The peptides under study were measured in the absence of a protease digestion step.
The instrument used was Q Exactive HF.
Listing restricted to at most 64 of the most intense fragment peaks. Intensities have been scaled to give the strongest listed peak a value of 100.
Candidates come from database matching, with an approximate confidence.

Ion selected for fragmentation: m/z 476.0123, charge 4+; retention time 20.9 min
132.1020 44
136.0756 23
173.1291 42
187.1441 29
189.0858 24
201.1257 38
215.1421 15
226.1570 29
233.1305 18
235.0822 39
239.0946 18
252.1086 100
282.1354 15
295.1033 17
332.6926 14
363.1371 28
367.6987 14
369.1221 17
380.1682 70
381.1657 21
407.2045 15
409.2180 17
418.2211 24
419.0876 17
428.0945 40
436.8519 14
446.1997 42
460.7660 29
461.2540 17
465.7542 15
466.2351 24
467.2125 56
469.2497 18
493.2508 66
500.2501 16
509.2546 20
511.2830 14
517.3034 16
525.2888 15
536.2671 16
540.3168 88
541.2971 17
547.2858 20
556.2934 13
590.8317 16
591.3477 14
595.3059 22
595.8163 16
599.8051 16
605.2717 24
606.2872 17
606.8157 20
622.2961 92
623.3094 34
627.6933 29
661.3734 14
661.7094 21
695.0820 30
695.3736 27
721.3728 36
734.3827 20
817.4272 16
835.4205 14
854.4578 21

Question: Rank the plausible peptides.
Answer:
1. NHQLEVTPKNEHKTIL - 99%

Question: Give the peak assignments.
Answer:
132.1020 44 y1
136.0756 23 unknown
173.1291 42 unknown
187.1441 29 unknown
189.0858 24 unknown
201.1257 38 unknown
215.1421 15 unknown
226.1570 29 unknown
233.1305 18 unknown
235.0822 39 b2-NH3
239.0946 18 unknown
252.1086 100 b2
282.1354 15 unknown
295.1033 17 unknown
332.6926 14 unknown
363.1371 28 b3-NH3
367.6987 14 unknown
369.1221 17 unknown
380.1682 70 b3
381.1657 21 unknown
407.2045 15 unknown
409.2180 17 unknown
418.2211 24 unknown
419.0876 17 unknown
428.0945 40 unknown
436.8519 14 unknown
446.1997 42 unknown
460.7660 29 unknown
461.2540 17 unknown
465.7542 15 unknown
466.2351 24 unknown
467.2125 56 unknown
469.2497 18 unknown
493.2508 66 b4
500.2501 16 unknown
509.2546 20 unknown
511.2830 14 unknown
517.3034 16 unknown
525.2888 15 unknown
536.2671 16 unknown
540.3168 88 y9(2+)
541.2971 17 unknown
547.2858 20 unknown
556.2934 13 unknown
590.8317 16 y10(2+)
591.3477 14 unknown
595.3059 22 unknown
595.8163 16 unknown
599.8051 16 unknown
605.2717 24 b5-NH3
606.2872 17 unknown
606.8157 20 unknown
622.2961 92 b5
623.3094 34 unknown
627.6933 29 unknown
661.3734 14 unknown
661.7094 21 unknown
695.0820 30 unknown
695.3736 27 unknown
721.3728 36 b6
734.3827 20 unknown
817.4272 16 unknown
835.4205 14 unknown
854.4578 21 unknown

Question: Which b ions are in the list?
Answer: b2, b3, b4, b5 and b6.